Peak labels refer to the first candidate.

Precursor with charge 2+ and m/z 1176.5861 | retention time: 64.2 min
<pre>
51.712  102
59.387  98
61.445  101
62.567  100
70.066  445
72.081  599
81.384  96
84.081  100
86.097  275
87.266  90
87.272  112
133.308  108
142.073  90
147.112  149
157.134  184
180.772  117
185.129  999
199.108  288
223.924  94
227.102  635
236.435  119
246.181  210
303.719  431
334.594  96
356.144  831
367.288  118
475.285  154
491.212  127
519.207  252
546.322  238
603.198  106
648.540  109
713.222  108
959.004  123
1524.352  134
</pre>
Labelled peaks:
y1: 147.112
y2: 246.181
y4: 475.285
y5: 546.322
b2: 185.129
a2: 157.134
int PE-CO: 199.108
int PE: 227.102
int PEE: 356.144
int PEEY: 519.207
P immonium: 70.066
V immonium: 72.081
K-NH3 immonium: 84.081
L/I immonium: 86.097
Best match: IAVPEEYFQEGISDEVATQVK (90%)
Modifications: none
Mass error: +1.9 ppm
Bonds covered: 5 of 20
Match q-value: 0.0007
From protein: Glutamyl-tRNA(Gln) amidotransferase subunit A (gatA, A0ABM9MRG3)
Neutral mass: 2351.158 Da
Order not fixed by the main ion series: I1-A2, V3-V16, T18-Q19

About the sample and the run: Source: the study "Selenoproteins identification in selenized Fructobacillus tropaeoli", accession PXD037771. The material is from Fructobacillus tropaeoli. Sample details: strain: CRL 2034; material: cell-free extract; medium: MRSf; time: 24 h growth; extract: size-exclusion chromatography selenium peak fraction, trypsin digest. Proteins were proteolysed with trypsin. Peptides were fragmented with HCD and the spectra were recorded on Q Exactive HF.